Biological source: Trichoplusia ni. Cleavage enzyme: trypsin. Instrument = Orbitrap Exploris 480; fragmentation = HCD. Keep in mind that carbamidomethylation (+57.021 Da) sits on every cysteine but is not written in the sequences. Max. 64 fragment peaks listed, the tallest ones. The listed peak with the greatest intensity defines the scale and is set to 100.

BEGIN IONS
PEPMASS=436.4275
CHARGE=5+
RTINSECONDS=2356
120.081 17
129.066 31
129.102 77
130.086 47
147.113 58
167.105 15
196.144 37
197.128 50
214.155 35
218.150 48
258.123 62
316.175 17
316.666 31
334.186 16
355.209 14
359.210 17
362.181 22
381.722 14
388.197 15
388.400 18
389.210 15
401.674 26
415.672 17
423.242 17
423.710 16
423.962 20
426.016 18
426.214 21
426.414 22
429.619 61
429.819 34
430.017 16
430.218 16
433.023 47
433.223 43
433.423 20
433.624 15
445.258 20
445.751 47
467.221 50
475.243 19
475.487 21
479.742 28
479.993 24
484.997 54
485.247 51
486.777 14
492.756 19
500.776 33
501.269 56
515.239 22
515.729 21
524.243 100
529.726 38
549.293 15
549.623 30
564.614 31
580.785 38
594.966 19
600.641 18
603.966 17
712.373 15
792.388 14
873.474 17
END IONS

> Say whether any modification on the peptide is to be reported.
Negative.

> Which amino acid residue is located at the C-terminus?
Lysine [K].

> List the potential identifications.
QIHNRIQQLNFRDCHAK
Match probability: 99%

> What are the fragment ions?
immonium F: 120.08
y1-18: 129.10
y1-17: 130.09
y1: 147.11
a2: 214.16
y2: 218.15
y4(2+): 258.12
b5-18(2+): 316.18
b5-17(2+): 316.67
y3: 355.21
b3-17: 362.18
b6(2+): 381.72
y15(5+): 388.20
y15(5+) M+1: 388.40
precursor-17(5+): 433.02
precursor-17(5+) M+1: 433.22
precursor-17(5+) M+2: 433.42
precursor-17(5+) M+3: 433.62
b7(2+): 445.75
y7(2+): 467.22
b4-18: 475.24
b8-18(2+): 500.78
b8-17(2+): 501.27
y4: 515.24
y8-17(2+): 515.73
y8(2+): 524.24
y9(2+): 580.79
y14(3+): 600.64
b7-17: 873.47